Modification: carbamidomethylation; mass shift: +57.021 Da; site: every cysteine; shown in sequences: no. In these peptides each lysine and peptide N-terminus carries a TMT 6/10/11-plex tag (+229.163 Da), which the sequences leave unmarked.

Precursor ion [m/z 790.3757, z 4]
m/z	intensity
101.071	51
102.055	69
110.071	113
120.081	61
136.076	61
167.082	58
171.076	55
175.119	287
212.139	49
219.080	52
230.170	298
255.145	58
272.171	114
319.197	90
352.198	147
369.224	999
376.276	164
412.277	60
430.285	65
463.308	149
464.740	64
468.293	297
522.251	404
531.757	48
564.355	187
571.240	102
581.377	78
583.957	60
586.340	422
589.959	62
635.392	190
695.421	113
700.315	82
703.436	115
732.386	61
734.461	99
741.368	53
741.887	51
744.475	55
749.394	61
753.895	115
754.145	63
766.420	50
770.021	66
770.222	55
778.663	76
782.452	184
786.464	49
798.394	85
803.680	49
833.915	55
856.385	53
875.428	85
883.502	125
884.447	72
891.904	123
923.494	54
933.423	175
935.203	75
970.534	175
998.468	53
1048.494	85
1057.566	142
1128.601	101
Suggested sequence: TVSS[Phospho]PPTS[Phospho]PRPGSAATM[Oxidation]ASSTSNIVPPR
Reliability: 0.70
Lower-ranked matches: TVS[Phospho]SPPTS[Phospho]PRPGSAATM[Oxidation]ASSTSNIVPPR 0.10; TVSS[Phospho]PPT[Phospho]SPRPGSAATM[Oxidation]ASSTSNIVPPR 0.10
The doubt is over which residue is modified.
Neutral mass: 3157.474 Da
Identified fragments, assuming the first:
| m/z | ion |
|---|---|
| 175.119 | y1+ |
| 219.080 | internal M[Oxidation]A |
| 230.170 | intact tag |
| 255.145 | y2-NH3+ |
| 272.171 | y2+ |
| 352.198 | y3-NH3+ |
| 369.224 | y3+ |
| 412.277 | b2-H2O+ |
| 430.285 | b2+ |
| 468.293 | y4+ |
| 564.355 | y5-NH3+ |
| 581.377 | y5+ |
| 586.340 | b4-H3PO4+ |
| 695.421 | y6+ |
| 700.315 | b10++ |
| 782.452 | y7+ |
| 856.385 | b14++ |
| 883.502 | y8+ |
| 891.904 | b15++ |
| 933.423 | b16-H2O++ |
| 970.534 | y9+ |
| 1048.494 | b8-H3PO4+ |
| 1057.566 | y10+ |
| 1128.601 | y11+ |

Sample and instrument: The specimen is from Rattus norvegicus. Sample details: strain: INS-1E; material: cell lysate; medium: Krebs-Ringer bicarbonate HEPES buffer; extract: TiO2 phosphopeptide-enriched; multiplexed conditions: high glucose 16.7 mM and low glucose 2.5 mM at 5, 30 and 60 min. Digestion of the proteins employed trypsin. The instrument used was LTQ Orbitrap Elite.